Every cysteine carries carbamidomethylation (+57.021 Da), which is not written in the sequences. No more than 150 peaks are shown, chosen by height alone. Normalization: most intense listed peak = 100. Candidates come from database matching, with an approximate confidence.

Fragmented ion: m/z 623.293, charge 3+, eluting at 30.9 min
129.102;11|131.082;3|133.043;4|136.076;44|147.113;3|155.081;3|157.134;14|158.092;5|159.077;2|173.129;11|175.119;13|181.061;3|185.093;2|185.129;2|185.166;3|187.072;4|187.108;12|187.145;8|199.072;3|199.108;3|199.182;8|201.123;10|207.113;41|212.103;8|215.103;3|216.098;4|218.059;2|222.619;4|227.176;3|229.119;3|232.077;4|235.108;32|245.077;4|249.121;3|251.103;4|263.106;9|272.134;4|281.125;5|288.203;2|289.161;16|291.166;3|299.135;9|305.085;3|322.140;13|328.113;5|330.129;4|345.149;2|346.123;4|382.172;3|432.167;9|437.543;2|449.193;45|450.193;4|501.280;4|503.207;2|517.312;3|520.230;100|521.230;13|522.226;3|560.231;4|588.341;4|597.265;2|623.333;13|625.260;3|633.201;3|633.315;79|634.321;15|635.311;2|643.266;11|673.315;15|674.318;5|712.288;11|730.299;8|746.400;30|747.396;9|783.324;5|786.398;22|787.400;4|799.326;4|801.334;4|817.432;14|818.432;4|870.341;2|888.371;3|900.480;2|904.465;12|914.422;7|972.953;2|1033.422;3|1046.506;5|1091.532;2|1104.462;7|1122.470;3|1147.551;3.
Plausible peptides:
1) AYSPGGSTGGESALLACGGR - 99%
Theoretical neutral mass: 1866.8530 Da; Bonds covered: 11 of 19; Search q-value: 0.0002; Protein: amidase (SMACR_01628, A0A8S8ZWM5); Residues: 186-205; Taxon: Sordaria macrospora; Order taken from the database: A1-Y2, P4-T8, G9-E11
Fragment annotation: int(TG-CO) 131.082; imm C(cam) 133.043; imm Y 136.076; int(PG) 155.081; int(AL-CO) 157.134; y1-NH3 158.092; int(TG) 159.077; y1 175.119; int(SP) 185.093; int(AL) 185.129; int(GE) 187.072; int(LL-CO) 199.182; a2 207.113; int(PGG) 212.103; int(TGG) 216.098; int(CG) 218.059; int(LL) 227.176; int(AC) 232.077; b2 235.108; int(YS) 251.103; y3-NH3 272.134; y3 289.161; int(SPGG) 299.135; b3 322.140; y4-NH3 432.167; y4 449.193; y4 isotope 450.193; y5-NH3 503.207; y5 520.230; y5 isotope 521.230; y6 633.315; y6 isotope 634.321; y7 746.400; y8 817.432; y8 isotope 818.432; y9 904.465; b12-H2O 1033.422; b13-H2O 1104.462; b13 1122.470; y12 1147.551

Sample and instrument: The sample under study is from Sordaria macrospora. Conditions of this sample: genotype: wild type; medium: SWG medium. Protein digestion was performed with trypsin. Measured on Q Exactive HF (HCD).